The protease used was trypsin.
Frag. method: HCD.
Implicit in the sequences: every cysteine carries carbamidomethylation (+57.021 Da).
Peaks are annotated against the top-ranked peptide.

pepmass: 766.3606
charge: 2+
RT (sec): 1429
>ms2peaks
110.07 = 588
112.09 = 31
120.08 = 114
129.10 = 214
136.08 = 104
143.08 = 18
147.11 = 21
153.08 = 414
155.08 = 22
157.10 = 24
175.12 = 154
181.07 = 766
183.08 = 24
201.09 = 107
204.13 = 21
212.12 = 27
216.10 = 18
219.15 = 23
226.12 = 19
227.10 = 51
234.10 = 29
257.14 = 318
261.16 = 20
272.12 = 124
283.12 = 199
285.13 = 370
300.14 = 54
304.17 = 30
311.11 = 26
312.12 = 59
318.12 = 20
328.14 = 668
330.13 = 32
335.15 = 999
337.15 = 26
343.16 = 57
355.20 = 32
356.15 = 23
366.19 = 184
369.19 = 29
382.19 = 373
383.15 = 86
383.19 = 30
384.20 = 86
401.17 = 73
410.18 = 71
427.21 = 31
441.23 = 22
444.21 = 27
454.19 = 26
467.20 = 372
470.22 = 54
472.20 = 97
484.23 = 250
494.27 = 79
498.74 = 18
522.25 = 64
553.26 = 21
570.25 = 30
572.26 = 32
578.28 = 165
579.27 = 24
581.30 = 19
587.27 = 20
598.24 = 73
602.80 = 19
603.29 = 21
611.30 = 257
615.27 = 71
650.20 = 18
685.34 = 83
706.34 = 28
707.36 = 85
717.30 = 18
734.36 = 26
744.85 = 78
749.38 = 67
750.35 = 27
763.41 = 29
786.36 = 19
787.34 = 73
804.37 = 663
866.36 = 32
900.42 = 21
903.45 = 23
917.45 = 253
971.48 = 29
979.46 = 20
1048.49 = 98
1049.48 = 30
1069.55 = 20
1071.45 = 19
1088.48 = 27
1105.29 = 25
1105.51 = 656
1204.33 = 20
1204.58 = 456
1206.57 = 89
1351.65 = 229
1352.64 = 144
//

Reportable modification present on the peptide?
Yes. Reportable: carbamylation on the N-terminus.

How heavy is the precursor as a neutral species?
Result 1530.707 Da; calc: (m/z − 1.00728) × 2.

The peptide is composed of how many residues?
It contains 12 residues.

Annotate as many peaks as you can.
- y1, 175.12
- y2, 335.15
- y4, 578.28
- y6, 804.37
- y7, 917.45
- y8, 1048.49
- y9, 1105.51
- y9^2, 553.26
- y10, 1204.58
- y11, 1351.65
- b1, 181.07
- b2, 328.14
- b3, 427.21
- b4, 484.23
- b5, 615.27
- y2-NH3, 318.12
- y6-H2O, 786.36
- y6-NH3, 787.34
- y7-NH3, 900.42
- y9-NH3, 1088.48
- a1, 153.08
- a2, 300.14
- internal VG-CO, 129.10
- internal VG, 157.10
- internal PE, 227.10
- internal FVG, 304.17
- internal PEK, 355.20
- internal PEKD, 470.22
- imm(H), 110.07
- imm(R-NH3), 112.09
- imm(F), 120.08

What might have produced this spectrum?
[Carbamyl]-HFVGMLPEKDCR (prob. 0.99)

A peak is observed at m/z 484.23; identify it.
It is b4 at m/z 484.23: the first 4 residues (HFVG), charge 1+.

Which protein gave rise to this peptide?
Destrin (DSTN, P60981), residues 70 to 81.

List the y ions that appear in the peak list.
y1, y2, y4, y6, y7, y8, y9, y10 and y11.

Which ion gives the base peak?
Peak m/z 335.15 -> y2: the last 2 residues (CR), charge 1+.